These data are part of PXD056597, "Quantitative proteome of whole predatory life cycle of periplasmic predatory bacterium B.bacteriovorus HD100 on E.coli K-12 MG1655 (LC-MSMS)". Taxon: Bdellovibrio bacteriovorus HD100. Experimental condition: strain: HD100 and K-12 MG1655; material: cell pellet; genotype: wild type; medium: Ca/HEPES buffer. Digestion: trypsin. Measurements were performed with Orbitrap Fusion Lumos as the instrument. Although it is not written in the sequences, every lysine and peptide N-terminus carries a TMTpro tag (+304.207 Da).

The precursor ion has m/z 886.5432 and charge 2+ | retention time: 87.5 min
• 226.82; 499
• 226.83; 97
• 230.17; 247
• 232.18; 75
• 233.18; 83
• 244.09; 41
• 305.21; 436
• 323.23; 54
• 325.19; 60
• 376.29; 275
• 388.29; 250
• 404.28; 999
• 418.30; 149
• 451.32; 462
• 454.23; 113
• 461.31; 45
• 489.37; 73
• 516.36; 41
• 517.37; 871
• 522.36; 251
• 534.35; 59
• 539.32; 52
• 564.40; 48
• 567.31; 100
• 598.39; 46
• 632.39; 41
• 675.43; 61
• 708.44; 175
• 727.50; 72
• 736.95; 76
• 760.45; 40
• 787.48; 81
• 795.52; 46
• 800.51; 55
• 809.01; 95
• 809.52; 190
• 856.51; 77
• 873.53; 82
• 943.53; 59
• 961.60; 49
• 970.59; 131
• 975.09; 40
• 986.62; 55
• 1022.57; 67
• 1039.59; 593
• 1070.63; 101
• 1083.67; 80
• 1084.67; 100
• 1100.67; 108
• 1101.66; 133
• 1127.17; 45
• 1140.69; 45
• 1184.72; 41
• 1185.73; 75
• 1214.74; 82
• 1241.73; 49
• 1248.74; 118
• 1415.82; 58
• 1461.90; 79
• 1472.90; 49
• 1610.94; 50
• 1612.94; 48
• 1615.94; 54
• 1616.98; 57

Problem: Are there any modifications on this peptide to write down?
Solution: No, none.

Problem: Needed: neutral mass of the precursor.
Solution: 1771.072 Da. Working: subtract the proton mass 1.00728 from the m/z, then multiply by 2.

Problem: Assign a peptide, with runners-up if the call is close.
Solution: LVDAGLLTSFK - near certain

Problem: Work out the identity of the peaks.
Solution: 517.37 b(2) | 451.32 y(1) | 305.21 whole tag | 418.30 b(1) | 873.53 b(6) | 489.37 a(2) | 986.62 b(7) | 598.39 y(2) | 1140.69 y(8) | 632.39 b(3) | 244.09 int(DAG) | 760.45 b(5)
Probably co-isolated: VLPLNEITKPSFWAK (3+, m/z 885.87): 522.36 y(2) | 708.44 y(3) | 727.50 b(4) | 970.59 b(6) | 1039.59 y(6) | 1083.67 b(7) | 1184.72 b(8)